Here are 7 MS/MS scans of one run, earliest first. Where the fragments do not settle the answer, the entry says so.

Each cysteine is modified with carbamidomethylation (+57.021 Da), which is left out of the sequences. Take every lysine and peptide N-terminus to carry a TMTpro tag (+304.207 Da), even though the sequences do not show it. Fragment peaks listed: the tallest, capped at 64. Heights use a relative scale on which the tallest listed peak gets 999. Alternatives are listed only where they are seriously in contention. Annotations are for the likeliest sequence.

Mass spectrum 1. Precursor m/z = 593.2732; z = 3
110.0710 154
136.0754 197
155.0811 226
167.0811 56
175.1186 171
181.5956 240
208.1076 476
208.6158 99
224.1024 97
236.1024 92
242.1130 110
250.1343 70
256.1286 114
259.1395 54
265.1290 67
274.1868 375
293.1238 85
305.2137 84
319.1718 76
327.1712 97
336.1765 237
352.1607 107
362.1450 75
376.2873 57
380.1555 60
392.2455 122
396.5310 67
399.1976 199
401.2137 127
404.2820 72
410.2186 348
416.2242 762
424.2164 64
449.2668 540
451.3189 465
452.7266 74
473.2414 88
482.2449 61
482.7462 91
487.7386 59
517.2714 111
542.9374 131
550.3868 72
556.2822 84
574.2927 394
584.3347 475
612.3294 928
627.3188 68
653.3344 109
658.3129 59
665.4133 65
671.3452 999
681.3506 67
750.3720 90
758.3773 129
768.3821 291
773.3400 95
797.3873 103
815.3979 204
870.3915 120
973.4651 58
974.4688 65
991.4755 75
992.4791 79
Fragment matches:
175.1186 y1 +R
319.1718 y3 +GS
416.2242 y4 +P
208.6158 y4++
517.2714 y5 +T
259.1395 y5++
574.2927 y6 +G
671.3452 y7 +P
336.1765 y7++
758.3773 y8 +S
815.3979 y9 +G
392.2455 b1 +S
449.2668 b2 +G
612.3294 b3 +Y
399.1976 y4-NH3
250.1343 y5-H2O++
556.2822 y6-H2O
653.3344 y7-H2O
327.1712 y7-H2O++
797.3873 y9-H2O
681.3506 b4-H2O
768.3821 b5-H3PO4
584.3347 a3
155.0811 internal PG
224.1024 internal PGS-H2O
242.1130 internal PGS
256.1286 internal PGT
136.0754 Imm-Y
305.2137 cleaved tag
Suggested sequence: SGYSS[+79.9663]PGSPGTPGSR
Probability: 70%
Next best: SGYS[+79.9663]SPGSPGTPGSR - 30%
The doubt is over which residue is modified.

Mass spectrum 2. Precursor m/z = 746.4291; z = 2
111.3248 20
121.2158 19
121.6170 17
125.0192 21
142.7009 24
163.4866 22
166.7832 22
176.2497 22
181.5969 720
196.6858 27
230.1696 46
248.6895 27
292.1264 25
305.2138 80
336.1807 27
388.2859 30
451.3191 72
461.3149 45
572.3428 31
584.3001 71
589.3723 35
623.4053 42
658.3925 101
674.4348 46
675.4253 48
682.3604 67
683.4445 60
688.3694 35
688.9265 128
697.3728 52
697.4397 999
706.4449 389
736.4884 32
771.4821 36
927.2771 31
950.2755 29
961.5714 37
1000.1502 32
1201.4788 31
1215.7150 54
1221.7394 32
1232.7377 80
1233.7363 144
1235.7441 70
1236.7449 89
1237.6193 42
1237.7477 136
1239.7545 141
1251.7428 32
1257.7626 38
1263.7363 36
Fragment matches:
451.3191 y1 +K
623.4053 y3 +AT
736.4884 y4 +L
461.3149 b1 +R
589.3723 b2 +Q
572.3428 b2-NH3
658.3925 b3-H3PO4
771.4821 b4-H3PO4
697.4397 precursor-H3PO4++
305.2138 cleaved tag
Suggested sequence: RQS[+79.9663]LATK
Probability: 98%
Share of listed intensity explained: 33% | Residues whose order the peaks leave open: A5-T6

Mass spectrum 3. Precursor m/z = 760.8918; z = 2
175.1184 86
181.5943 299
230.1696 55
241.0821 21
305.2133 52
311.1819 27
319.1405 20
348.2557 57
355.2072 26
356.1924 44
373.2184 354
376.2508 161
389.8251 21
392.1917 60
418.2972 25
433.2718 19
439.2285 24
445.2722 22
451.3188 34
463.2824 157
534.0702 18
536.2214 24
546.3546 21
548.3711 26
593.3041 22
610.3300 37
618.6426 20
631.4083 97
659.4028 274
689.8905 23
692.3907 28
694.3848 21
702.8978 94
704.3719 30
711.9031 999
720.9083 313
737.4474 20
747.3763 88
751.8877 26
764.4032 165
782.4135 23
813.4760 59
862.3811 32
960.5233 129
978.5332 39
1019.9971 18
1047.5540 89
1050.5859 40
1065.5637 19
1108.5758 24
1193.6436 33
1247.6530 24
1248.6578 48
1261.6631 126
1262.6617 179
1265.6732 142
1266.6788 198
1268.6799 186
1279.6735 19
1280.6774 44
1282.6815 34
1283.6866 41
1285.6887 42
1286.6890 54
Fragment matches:
175.1184 y1 +R
373.2184 y3 +PT
862.3811 y8
376.2508 b1 +A
463.2824 b2 +S
659.4028 b4 +PV
813.4760 b6 +PG
355.2072 y3-H2O
356.1924 y3-NH3
536.2214 y4-H2O
610.3300 y6-H3PO4
764.4032 y8-H3PO4
960.5233 y10-H3PO4
1047.5540 y11-H3PO4
445.2722 b2-H2O
1050.5859 b9-H3PO4
348.2557 a1
631.4083 a4
711.9031 precursor-H3PO4++
751.8877 precursor-H2O++
305.2133 cleaved tag
Suggested sequence: ASPVPGPGT[+79.9663]PTR
Probability: 99%
Share of listed intensity explained: 53% | Residues whose order the peaks leave open: P3-V4, P5-G6, P7-T9, P10-T11

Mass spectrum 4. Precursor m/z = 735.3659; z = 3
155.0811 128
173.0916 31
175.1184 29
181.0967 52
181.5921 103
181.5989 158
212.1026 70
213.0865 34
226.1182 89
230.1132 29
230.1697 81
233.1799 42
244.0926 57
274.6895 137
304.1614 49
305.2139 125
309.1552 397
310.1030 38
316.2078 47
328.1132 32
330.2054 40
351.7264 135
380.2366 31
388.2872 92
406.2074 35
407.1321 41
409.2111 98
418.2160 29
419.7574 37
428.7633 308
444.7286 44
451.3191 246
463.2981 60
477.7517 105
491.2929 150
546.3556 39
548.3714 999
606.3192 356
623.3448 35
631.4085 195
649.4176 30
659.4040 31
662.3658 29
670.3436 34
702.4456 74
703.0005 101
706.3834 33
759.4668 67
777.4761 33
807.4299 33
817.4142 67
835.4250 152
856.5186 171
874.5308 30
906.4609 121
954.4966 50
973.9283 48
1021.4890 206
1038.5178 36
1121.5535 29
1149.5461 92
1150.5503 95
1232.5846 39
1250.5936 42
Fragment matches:
451.3191 y1 +K
548.3714 y2 +P
274.6895 y2++
954.4966 y6
477.7517 y6++
491.2929 b1 +W
606.3192 b2 +D
835.4250 b4 +QT
906.4609 b5 +A
1021.4890 b6 +D
1149.5461 b7 +Q
1250.5936 b8 +T
631.4085 y3-H3PO4
316.2078 y3-H3PO4++
702.4456 y4-H3PO4
351.7264 y4-H3PO4++
759.4668 y5-H3PO4
380.2366 y5-H3PO4++
856.5186 y6-H3PO4
428.7633 y6-H3PO4++
1038.5178 y7-NH3
817.4142 b4-H2O
1232.5846 b8-H2O
463.2981 a1
706.3834 a3
807.4299 a4
1121.5535 a7
155.0811 internal PG
173.0916 internal TA
212.1026 internal QT-H2O
226.1182 internal PGA
230.1132 internal QT
244.0926 internal DQ
407.1321 internal PGAT[+79.9663]
305.2139 cleaved tag
1150.5503 b7 isotope
Suggested sequence: WDQTADQTPGAT[+79.9663]PK
Probability: 99%
Share of listed intensity explained: 72% | Residues whose order the peaks leave open: Q3-T4, P9-T12

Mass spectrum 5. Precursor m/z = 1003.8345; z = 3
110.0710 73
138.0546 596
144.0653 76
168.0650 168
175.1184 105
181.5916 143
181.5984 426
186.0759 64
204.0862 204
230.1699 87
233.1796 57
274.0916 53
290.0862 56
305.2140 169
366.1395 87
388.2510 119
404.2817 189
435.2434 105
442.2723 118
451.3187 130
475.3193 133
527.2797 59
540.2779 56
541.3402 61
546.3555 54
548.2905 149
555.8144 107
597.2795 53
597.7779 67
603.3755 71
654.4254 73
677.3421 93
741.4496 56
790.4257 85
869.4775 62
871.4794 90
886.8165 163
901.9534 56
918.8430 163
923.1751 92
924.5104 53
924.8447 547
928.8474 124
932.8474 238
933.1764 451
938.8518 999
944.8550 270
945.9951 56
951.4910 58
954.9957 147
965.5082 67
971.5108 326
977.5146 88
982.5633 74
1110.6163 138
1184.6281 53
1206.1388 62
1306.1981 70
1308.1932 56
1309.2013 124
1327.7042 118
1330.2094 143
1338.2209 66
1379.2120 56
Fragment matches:
175.1184 y1 +R
404.2817 b1 +V
475.3193 b2 +A
546.3555 b3 +A
603.3755 b4 +G
869.4775 b6 +HE
435.2434 b6++
982.5633 b7 +L
1110.6163 b8 +Q
555.8144 b8++
597.2795 y10-H3PO4++
110.0710 Imm-H
305.2140 cleaved tag
597.7779 y10-H3PO4++ isotope
Suggested sequence: VAAGHELQPLAIVDQRPSSRAS[+79.9663]S[+79.9663]R
Probability: 15%
Next best: VAAGHELQPLAIVDQRPSS[+79.9663]RASS[+79.9663]R - 15%; VAAGHELQPLAIVDQRPS[+79.9663]S[+79.9663]RASSR - 15%; VAAGHELQPLAIVDQRPS[+79.9663]SRASS[+79.9663]R - 15%; anything else - 40%
The doubt is over which residue is modified.

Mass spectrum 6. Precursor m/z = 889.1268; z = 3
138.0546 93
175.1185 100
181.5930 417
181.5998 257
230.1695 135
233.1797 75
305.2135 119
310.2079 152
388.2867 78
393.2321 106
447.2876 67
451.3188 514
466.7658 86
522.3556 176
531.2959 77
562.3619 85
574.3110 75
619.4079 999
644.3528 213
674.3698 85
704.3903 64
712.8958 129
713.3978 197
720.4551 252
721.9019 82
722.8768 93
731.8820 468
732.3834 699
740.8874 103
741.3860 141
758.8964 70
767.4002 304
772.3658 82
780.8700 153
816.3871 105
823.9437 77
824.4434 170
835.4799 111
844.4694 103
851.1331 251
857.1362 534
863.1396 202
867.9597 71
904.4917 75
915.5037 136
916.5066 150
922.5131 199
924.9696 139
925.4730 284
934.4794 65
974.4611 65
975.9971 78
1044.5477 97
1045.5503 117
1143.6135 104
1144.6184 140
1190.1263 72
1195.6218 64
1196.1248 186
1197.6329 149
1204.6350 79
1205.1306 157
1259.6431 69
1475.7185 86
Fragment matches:
175.1185 y1 +R
644.3528 y5
844.4694 y7 +TV
915.5037 y8 +A
1044.5477 y9 +E
1143.6135 y10 +V
447.2876 b3-H3PO4++
712.8958 b8-H3PO4++
305.2135 cleaved tag
713.3978 b8-H3PO4++ isotope
916.5066 y8 isotope
1045.5503 y9 isotope
1144.6184 y10 isotope
Suggested sequence: KSS[+79.9663]TVSEDVEATVPMLQR
Probability: 60%
Next best: KS[+79.9663]STVSEDVEATVPMLQR - 20%; anything else - 20%
The doubt is over which residue is modified.

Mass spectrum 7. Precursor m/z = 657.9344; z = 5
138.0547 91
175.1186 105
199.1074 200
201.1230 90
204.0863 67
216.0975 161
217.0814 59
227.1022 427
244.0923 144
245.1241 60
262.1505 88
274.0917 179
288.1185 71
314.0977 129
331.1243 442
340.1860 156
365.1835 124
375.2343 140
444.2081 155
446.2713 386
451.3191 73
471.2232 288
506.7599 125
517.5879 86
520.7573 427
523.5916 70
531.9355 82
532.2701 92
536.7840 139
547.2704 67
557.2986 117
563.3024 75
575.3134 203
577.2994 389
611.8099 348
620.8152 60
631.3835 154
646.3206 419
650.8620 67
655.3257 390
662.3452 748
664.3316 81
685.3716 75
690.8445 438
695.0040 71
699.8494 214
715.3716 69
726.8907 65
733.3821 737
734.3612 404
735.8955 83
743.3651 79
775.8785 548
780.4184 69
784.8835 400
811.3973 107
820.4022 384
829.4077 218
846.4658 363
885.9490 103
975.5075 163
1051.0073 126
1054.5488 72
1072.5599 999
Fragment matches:
175.1186 y1 +R
262.1505 y2 +S
375.2343 y3 +L
446.2713 y4 +A
575.3134 y5 +E
662.3452 y6 +S
733.3821 y7 +A
846.4658 y8 +I
975.5075 y9 +E
1072.5599 y10 +P
536.7840 y10++
365.1835 b3++ +TRS[+79.9663]
471.2232 b5++ +PD
520.7573 b6++ +V
577.2994 b7++ +I
620.8152 b8++ +S
664.3316 b9++ +S
699.8494 b10++ +A
743.3651 b11++ +S
829.4077 b13++ +TA
885.9490 b14++ +L
1051.0073 b17++ +SQD
245.1241 y2-NH3
557.2986 y5-H2O
715.3716 y7-H2O
1054.5488 y10-H2O
631.3835 b3-H3PO4
611.8099 b8-H2O++
655.3257 b9-H2O++
650.8620 b10-H3PO4++
690.8445 b10-H2O++
734.3612 b11-H2O++
784.8835 b12-H2O++
780.4184 b13-H3PO4++
820.4022 b13-H2O++
199.1074 internal PE-CO
201.1230 internal IS
216.0975 internal SQ
217.0814 internal SE
227.1022 internal PE
244.0923 internal QD
288.1185 internal ASE
331.1243 internal SQD
340.1860 internal IPE
444.2081 internal LSQD
Suggested sequence: TRS[+79.9663]PDVISSASTALSQDIPEIASEALSR
Probability: 85%
Next best: T[+79.9663]RSPDVISSASTALSQDIPEIASEALSR - 15%
The doubt is over which residue is modified.
Share of listed intensity explained: 82% | Residues whose order the peaks leave open: T1-S3, P4-D5, T12-A13, S15-D17

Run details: organism=Mus musculus. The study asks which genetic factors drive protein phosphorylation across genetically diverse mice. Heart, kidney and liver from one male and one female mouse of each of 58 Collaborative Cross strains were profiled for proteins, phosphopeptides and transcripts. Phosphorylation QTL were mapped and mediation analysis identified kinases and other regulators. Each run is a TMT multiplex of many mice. Recorded for this sample: strain: Collaborative Cross strains (mixed in multiplex); material: heart; treatment: fasted 6 hours; extract: Fe-NTA phosphopeptide enrichment; multiplexed samples: male and female mice of 58 Collaborative Cross strains plus pooled reference. Proteolysis: trypsin. The peptide ions were fragmented by HCD.